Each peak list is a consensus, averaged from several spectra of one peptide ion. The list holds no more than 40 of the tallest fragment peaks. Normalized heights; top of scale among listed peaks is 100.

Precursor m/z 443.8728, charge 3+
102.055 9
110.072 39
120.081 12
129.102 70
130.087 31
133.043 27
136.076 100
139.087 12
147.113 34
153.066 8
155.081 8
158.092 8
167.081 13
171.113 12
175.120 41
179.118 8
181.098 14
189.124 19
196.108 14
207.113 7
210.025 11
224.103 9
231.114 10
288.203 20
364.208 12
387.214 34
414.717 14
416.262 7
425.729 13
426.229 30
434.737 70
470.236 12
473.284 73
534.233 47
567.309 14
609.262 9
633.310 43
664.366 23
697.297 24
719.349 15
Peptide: M[Oxidation]RTEYC[Carbamidomethyl]GQLR
Confidence in the match: very strong, 99%
Modified residues: oxidation on M1 and carbamidomethylation on C6
Molecular formula: C53H88N18O18S2
Calculated mass: 1328.5965 Da
Share of listed intensity explained: 42%
Cleavages seen: 6 of 9
Source protein: Aspartate--tRNA ligase (aspS, P21889)
Species: Escherichia coli
Order not shown by the fragments: M1-E4
Matched peaks: 136.076 (immonium Y); 473.284 (y4); 534.233 (b4); 633.310 (y5); 175.120 (y1); 133.043 (immonium C(cam)); 697.297 (b5); 288.203 (y2); 470.236 (b4-CH4SO); 102.055 (immonium E); 158.092 (y1-NH3); 416.262 (y3)

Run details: Sample from Escherichia coli. Fragmentation by HCD.